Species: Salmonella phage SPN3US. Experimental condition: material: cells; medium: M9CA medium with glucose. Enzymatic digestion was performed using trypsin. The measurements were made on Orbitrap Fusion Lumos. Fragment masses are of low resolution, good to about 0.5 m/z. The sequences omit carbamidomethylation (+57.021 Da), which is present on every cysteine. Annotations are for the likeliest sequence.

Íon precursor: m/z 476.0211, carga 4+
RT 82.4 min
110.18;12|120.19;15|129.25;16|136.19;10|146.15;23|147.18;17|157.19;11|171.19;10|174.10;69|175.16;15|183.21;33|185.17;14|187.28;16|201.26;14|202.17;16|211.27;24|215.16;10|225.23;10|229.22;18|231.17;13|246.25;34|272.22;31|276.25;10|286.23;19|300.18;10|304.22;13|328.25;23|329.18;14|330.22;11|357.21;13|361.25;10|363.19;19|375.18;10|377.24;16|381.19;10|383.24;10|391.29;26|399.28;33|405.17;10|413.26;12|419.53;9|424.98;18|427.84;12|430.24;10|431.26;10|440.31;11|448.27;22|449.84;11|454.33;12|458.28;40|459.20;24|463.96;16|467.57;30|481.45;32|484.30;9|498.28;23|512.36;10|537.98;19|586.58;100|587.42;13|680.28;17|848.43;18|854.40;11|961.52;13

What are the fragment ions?
147.18 -> y1 +K, 246.25 -> y2 +V, 383.24 -> y3 +H, 848.43 -> y7, 424.98 -> y7++, 961.52 -> y8 +L, 481.45 -> y8++, 537.98 -> y9++ +L, 586.58 -> y10++ +P, 229.22 -> b2 +LD, 328.25 -> b3 +V, 399.28 -> b4 +A, 512.36 -> b5 +L, 201.26 -> a2, 110.18 -> imm H

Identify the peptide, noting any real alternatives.
LDVALW(+31.99)PLLSHQLHVK (90%)

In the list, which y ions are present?
y1, y2, y3, y7, y8, y9 and y10.

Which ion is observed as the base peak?
What appears at m/z 586.58 is y10++, namely the last 10 residues (PLLSHQLHVK), charge 2+.

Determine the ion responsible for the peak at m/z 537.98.
What appears at m/z 537.98 is y9++, namely the last 9 residues (LLSHQLHVK), charge 2+.

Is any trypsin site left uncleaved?
Zero.